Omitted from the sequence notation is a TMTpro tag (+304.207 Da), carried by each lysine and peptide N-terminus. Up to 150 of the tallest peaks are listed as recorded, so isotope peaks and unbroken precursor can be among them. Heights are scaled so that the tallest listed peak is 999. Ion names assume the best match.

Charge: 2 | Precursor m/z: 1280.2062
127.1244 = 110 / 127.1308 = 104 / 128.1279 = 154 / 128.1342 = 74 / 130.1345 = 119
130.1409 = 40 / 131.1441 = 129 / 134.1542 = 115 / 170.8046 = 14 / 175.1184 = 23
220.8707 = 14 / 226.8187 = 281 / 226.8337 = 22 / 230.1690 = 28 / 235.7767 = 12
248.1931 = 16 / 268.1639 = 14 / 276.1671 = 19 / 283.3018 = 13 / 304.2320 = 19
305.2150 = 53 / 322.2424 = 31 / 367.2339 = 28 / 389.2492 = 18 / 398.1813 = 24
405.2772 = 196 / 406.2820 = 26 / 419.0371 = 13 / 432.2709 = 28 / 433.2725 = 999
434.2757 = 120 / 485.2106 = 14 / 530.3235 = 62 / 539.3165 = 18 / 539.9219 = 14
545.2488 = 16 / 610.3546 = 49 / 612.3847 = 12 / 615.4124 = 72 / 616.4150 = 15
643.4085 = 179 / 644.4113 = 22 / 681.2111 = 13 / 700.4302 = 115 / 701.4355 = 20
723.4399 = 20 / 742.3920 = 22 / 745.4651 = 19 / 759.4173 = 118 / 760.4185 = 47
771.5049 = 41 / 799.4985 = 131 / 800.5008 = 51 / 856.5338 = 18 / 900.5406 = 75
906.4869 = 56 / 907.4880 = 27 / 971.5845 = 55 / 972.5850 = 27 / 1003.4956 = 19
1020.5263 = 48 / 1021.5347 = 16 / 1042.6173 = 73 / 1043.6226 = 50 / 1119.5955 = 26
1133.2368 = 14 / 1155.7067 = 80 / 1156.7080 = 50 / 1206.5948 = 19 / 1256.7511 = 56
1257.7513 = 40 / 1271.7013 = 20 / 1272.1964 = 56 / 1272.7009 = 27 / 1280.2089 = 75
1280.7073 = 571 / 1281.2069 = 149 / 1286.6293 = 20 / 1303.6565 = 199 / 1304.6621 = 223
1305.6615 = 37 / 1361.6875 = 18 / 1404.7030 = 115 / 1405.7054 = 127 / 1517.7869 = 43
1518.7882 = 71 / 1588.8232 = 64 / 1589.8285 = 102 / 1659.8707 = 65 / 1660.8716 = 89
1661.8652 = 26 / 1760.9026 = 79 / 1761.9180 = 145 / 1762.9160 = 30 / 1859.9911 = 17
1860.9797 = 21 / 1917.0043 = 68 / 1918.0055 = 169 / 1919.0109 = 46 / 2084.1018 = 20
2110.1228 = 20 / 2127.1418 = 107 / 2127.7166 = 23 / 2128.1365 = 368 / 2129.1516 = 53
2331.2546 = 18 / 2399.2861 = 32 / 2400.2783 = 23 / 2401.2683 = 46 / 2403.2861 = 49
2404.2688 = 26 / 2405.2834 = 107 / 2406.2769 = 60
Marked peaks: 175.12 -> y1 +R; 276.17 -> y2 +T; 389.25 -> y3 +I; 759.42 -> y7; 906.49 -> y8 +F; 1020.53 -> y9 +N; 1206.59 -> y10 +W; 1303.66 -> y11 +P; 1404.70 -> y12 +T; 1517.79 -> y13 +I; 1588.82 -> y14 +A; 1659.87 -> y15 +A; 1760.90 -> y16 +T; 1859.99 -> y17 +V; 1917.00 -> y18 +G; 2127.14 -> y20 +PI; 433.27 -> b1 +Q; 530.32 -> b2 +P; 643.41 -> b3 +I; 700.43 -> b4 +G; 799.50 -> b5 +V; 900.54 -> b6 +T; 971.58 -> b7 +A; 1042.62 -> b8 +A; 1155.71 -> b9 +I; 1256.75 -> b10 +T; 742.39 -> y7-17; 1003.50 -> y9-17; 1286.63 -> y11-17; 2110.12 -> y20-17; 405.28 -> a1; 615.41 -> a3; 771.50 -> a5; 1271.70 -> precursor-17^2; 1280.21 -> precursor^2; 268.16 -> int. PIG; 367.23 -> int. PIGV; 398.18 -> int. PWN; 539.32 -> int. PIGVTA; 545.25 -> int. PWNF; 305.22 -> cleaved tag; 127.12 -> reporter ion; 127.13 -> reporter ion; 128.13 -> reporter ion; 128.13 -> reporter ion; 130.13 -> reporter ion; 130.14 -> reporter ion; 131.14 -> reporter ion; 134.15 -> reporter ion; 406.28 -> a1 13C; 434.28 -> b1 13C; 616.42 -> a3 13C; 644.41 -> b3 13C; 701.44 -> b4 13C; 760.42 -> y7 13C; 800.50 -> b5 13C; 907.49 -> y8 13C; 972.59 -> b7 13C; 1021.53 -> y9 13C; 1043.62 -> b8 13C; 1156.71 -> b9 13C; 1257.75 -> b10 13C; 1272.20 -> precursor-17^2 13C; 1272.70 -> precursor-17^2 13C2; 1304.66 -> y11 13C; 1305.66 -> y11 13C2; 1405.71 -> y12 13C; 1518.79 -> y13 13C; 1589.83 -> y14 13C; 1660.87 -> y15 13C; 1661.87 -> y15 13C2; 1761.92 -> y16 13C; 1762.92 -> y16 13C2; 1860.98 -> y17 13C
Proposed peptides:
1. QPIGVTAAITPWNFPAAMITR (prob. 0.99)
Elemental formula: C112[13C]7H188N28[15N]2O30S
Monoisotopic mass: 2558.4004 Da
Share of listed intensity explained: 70%
Bonds covered: 17 of 20
Neutral mass: 2558.398 Da
Order not fixed by the main ion series: P15-M18

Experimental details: Protease: trypsin. Instrument = Orbitrap Fusion Lumos.